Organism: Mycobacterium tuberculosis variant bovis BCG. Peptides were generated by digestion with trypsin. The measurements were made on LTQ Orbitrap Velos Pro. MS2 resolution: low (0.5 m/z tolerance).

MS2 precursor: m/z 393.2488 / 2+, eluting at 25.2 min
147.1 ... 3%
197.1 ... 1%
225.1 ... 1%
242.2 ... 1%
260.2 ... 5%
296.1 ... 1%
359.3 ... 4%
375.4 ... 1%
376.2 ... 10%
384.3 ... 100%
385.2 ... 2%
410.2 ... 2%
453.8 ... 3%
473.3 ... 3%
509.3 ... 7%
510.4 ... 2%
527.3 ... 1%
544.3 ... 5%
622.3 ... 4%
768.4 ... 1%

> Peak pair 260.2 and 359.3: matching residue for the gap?
With a residue mass of 99.1, valine (V) matches the gap of 99.1.

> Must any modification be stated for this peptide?
No, none.

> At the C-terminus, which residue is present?
Lysine [K].

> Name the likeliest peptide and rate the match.
QLANVLK
Confidence: almost certain
Alternatives: -

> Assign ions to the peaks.
147.1 y1 +K, 260.2 y2 +L, 359.3 y3 +V, 473.3 y4 +N, 544.3 y5 +A, 225.1 b2-NH3, 296.1 b3-NH3, 410.2 b4-NH3, 509.3 b5-NH3, 622.3 b6-NH3, 384.3 precursor-H2O^2+, 510.4 b5-NH3 isotope